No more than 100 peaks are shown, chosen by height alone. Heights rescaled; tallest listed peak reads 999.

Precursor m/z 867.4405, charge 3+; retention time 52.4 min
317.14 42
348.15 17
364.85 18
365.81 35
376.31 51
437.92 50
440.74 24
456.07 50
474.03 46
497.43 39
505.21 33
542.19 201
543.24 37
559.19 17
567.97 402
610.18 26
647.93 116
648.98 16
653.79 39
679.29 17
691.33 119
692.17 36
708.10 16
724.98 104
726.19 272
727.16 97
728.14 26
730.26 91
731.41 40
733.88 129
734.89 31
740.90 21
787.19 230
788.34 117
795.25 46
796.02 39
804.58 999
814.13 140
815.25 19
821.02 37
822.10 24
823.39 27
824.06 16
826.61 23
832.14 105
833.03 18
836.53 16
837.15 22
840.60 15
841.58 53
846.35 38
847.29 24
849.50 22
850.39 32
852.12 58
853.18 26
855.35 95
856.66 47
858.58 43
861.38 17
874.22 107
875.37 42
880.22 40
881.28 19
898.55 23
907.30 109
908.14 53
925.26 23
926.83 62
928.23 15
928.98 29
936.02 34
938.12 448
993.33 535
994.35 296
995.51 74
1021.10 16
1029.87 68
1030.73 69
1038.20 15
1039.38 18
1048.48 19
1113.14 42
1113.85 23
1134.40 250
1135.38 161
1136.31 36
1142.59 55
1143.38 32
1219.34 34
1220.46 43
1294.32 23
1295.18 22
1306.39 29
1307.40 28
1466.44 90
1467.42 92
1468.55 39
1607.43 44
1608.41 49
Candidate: [TMT6plex]-SPGAPSPGLPESC[Carbamidomethyl]PYSGPQEK[TMT6plex], 0.99
Modifications: a TMT 6/10/11-plex tag on the N-terminus, carbamidomethylation on C13 and a TMT 6/10/11-plex tag on K21
Molecular formula: C108[13C]8H180N26[15N]2O37S
Calculated mass: 2599.2994 Da
Error: +0.1 ppm
Cleavages seen: 12 of 20
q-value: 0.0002
Protein match: Nck-associated protein 5-like (Nckap5l, Q6GQX2)
Location: 596-616
Taxon: Mus musculus
Precursor neutral mass: 2599.300 Da
Stretches of unproven order: P2-A4, P5-S6, G8-L9, P10-E11, P14-Y15, P18-Q19, E20-K21
Matched peaks: y2 = 505.21, y4 = 730.26, y5 = 787.19, y6 = 874.22, y8 = 1134.40, y8++ = 567.97, y9 = 1294.32, y9++ = 647.93, y10++ = 691.33, y12 = 1607.43, y12++ = 804.58, y15++ = 938.12, y17++ = 1029.87, y20++ = 1142.59, b4 = 542.19, b6 = 726.19, b7 = 823.39, b9 = 993.33, b11 = 1219.34, b11++ = 610.18, b12 = 1306.39, b12++ = 653.79, b13 = 1466.44, b13++ = 733.88, b16++ = 907.30, b13-H2O++ = 724.98, b15-H2O++ or b15-NH3++ = 855.35, b4 13C = 543.24, b6 13C = 727.16, y4 13C = 731.41, y5 13C = 788.34, y6 13C = 875.37, b9 13C = 994.35, y8 13C = 1135.38, y9 13C = 1295.18, b12 13C = 1307.40, b13 13C = 1467.42, y12 13C = 1608.41

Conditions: Organism: Mus musculus. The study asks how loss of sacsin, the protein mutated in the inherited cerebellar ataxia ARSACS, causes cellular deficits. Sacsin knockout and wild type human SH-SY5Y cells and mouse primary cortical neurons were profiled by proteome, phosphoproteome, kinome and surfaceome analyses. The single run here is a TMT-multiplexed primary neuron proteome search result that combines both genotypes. Peptides were produced with trypsin as the protease. Fragmentation: CID. The fragment scans are low resolution (about ±0.5 m/z).